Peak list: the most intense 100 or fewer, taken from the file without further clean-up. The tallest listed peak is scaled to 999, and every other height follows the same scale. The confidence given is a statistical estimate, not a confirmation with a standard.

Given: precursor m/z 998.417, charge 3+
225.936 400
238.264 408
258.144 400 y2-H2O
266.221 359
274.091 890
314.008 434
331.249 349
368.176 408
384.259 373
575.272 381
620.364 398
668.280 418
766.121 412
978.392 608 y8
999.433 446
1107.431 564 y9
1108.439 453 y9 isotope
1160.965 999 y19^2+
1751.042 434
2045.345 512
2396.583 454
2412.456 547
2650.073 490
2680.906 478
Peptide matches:
1. KTDEAQPDVKEEEEEEEGEEEEEEK, probability 60%
Measured neutral mass: 2992.229 Da

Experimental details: Sample: Sparus aurata. Recorded for this sample: material: liver; trial: overcrowding; time: 54 days. Enzyme: trypsin. Instrument used: Q Exactive.